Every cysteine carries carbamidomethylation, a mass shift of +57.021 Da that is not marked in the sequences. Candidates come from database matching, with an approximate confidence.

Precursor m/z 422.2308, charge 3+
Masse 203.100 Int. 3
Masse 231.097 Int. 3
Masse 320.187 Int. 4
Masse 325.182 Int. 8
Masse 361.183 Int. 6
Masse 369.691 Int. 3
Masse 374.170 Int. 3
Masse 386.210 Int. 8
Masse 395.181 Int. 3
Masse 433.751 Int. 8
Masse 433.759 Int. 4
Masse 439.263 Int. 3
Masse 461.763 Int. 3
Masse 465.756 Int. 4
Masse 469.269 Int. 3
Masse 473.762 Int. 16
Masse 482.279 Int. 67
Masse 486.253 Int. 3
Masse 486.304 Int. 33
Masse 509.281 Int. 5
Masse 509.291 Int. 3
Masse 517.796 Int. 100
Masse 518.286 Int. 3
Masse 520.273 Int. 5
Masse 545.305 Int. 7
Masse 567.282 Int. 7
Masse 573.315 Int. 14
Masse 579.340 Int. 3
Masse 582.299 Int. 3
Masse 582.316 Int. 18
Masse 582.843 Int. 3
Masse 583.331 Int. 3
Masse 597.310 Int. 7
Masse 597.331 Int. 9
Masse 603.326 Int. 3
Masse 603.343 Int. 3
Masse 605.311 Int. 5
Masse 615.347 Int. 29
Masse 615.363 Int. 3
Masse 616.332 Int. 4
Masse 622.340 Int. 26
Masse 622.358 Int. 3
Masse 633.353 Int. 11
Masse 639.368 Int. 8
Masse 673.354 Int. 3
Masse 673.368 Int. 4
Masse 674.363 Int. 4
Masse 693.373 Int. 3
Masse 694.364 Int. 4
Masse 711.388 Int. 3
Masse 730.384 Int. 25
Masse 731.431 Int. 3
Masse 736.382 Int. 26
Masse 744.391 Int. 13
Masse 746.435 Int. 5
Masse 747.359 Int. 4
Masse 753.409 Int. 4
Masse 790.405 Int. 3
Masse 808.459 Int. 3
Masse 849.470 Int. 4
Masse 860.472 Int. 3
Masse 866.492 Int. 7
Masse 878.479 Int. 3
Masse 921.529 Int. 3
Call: TEAPLNPRPNR, very high
Mods: none; Formula: C53H89N19O17; Calculated monoisotopic mass: 1263.6684 Da; Error: +1.7 ppm; Explained intensity: 54%; Cleavages seen: 7 of 10; Source protein: Actin, cytoplasmic 2 (NEF87_003313, A0ABY6HUK8); Stretches of unproven order: P7-R8, P9-R11
Labelled peaks:
* 517.796 = y9(2+)
* 482.279 = y8(2+)
* 622.340 = y5-NH3
* 736.382 = y6-NH3
* 582.316 = y10(2+)
* 473.762 = y8-NH3(2+)
* 573.315 = y10-H2O(2+)
* 639.368 = y5
* 386.210 = y3
* 433.751 = y7(2+)
* 866.492 = y7
* 509.281 = y9-NH3(2+)
* 849.470 = y7-NH3
* 753.409 = y6
* 320.187 = y5(2+)
* 231.097 = b2
* 203.100 = a2

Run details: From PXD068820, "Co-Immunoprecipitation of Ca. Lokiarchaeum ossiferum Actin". Organism(s): Candidatus Lokiarchaeum ossiferum. Mild formaldehyde crosslinking, detergent lysis, anti-Lokiactin or IgG magnetic-bead IP; on-bead LysC/trypsin digestion, C18 StageTips; nanoLC (Aurora C18, 60 min gradient) on timsTOF HT in DDA-PASEF mode; FragPipe label-free quantification. Conditions of this sample: material: formaldehyde-crosslinked cell lysate; treatment: anti-Lokiactin antibody pull-down; extract: immunoprecipitation, on-bead digest. The peptides result from digestion with trypsin. Data acquired on timsTOF HT.